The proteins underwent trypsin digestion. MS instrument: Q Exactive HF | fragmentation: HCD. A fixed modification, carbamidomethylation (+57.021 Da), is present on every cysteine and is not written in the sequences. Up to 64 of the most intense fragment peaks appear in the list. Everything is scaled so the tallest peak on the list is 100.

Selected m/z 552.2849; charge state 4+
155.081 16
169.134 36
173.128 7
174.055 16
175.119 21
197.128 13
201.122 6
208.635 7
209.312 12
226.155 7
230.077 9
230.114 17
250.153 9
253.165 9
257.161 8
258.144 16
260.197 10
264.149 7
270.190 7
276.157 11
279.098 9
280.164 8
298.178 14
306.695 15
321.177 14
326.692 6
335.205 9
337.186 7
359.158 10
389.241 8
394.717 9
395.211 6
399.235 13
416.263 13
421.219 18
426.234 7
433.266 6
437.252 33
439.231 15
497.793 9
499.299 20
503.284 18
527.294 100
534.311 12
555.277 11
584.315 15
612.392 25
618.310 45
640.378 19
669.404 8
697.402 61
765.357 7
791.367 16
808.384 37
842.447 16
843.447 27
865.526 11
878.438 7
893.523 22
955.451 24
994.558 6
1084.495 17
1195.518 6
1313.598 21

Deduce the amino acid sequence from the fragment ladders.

Charge 4+ and m/z 552.2849 put the neutral mass of the precursor at 2205.110 Da.

y-ion ladder, read starting at the C-terminus, from H2O plus a proton (19.018):
y2 276.157: +257.139 = a gap, perhaps E + K, or R + T
y3 389.241: +113.084 = L/I
y4 503.284: +114.043 = N
y5 618.310: +115.026 = D
y6 808.384: +190.074 = W(+3.99)
y7 955.451: +147.067 = F
y8 1084.495: +129.044 = E
y10 1313.598: +229.103 = a gap, perhaps Q + T
Step from the last y ion to MH+: 892.52 = an open gap

We read the b series from the N-terminus, starting from a proton (1.007):
b2 270.190: +269.183 = a gap, perhaps L/I + R
b3 399.235: +129.045 = E
b4 527.294: +128.059 = Q
b5 640.378: +113.084 = L/I
b6 697.402: +57.024 = G
b8 893.523: +196.121 = a gap, perhaps P + V
b9 994.558: +101.035 = T

Given the precursor mass, the b ion at 994.558 and the y ion at 1084.495 break bonds that are 128.07 apart: Q

Reading, N- to C-terminus: <269.183>EQLG<196.121>TQEFW[Trp->Kynurenin]DNL<257.139> (unresolved stretches are given as masses). L is written for L/I.

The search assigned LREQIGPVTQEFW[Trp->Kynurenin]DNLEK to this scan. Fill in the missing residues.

- LR: calculated 269.185, observed 269.183
- PV: calculated 196.121, observed 196.121
- EK: calculated 257.138, observed 257.139
The whole peptide comes to 2205.107 Da, against 2205.110 measured.

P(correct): 90%
Peak assignments:
155.081 int. GP
169.134 int. PV-28
173.128 int. VT-28
197.128 int. PV
201.122 int. VT
230.077 int. DN
230.114 int. TQ
253.165 b2-17
258.144 y2-18
264.149 b4^2
270.190 b2
276.157 y2
280.164 int. PVT-18
298.178 int. PVT
359.158 int. TQE
389.241 y3
399.235 b3
426.234 int. PVTQ
497.793 b9^2
499.299 a4
503.284 y4
527.294 b4
555.277 int. PVTQE
618.310 y5
640.378 b5
669.404 a6
697.402 b6
791.367 y6-17
808.384 y6
865.526 a8
893.523 b8
955.451 y7
994.558 b9
1084.495 y8
1195.518 y9-17
1313.598 y10